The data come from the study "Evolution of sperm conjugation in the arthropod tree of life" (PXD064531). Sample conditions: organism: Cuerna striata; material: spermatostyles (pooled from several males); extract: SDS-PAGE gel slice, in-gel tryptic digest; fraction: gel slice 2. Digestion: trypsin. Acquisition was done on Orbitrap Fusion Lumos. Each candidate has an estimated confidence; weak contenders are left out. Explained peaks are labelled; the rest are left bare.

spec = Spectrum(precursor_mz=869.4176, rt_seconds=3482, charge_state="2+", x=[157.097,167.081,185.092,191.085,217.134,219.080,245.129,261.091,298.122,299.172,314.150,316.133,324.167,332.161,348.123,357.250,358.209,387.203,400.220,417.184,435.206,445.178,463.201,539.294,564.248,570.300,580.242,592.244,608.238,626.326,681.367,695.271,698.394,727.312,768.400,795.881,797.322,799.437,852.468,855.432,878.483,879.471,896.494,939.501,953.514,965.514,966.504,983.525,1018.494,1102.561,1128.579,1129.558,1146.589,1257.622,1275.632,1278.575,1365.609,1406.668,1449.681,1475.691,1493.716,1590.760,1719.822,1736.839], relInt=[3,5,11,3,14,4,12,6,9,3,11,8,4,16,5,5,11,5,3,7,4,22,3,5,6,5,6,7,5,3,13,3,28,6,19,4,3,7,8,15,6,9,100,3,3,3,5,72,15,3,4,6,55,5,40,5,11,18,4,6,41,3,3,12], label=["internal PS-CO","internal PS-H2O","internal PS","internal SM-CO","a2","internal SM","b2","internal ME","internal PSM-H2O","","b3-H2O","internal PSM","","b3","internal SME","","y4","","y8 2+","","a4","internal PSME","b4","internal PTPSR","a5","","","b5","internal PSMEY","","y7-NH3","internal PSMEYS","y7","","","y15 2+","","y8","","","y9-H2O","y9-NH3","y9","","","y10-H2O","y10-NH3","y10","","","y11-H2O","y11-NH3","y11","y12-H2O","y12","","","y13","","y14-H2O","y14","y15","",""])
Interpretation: FPSMEYSPTPSRPGGK
Reliability: 99%
Modifications: none; Theoretical neutral mass: 1736.8192 Da; Intensity explained: 81%; Backbone bonds with an ion: 10 of 15; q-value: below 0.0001; Residues whose order the peaks leave open: P10-R12, P13-K16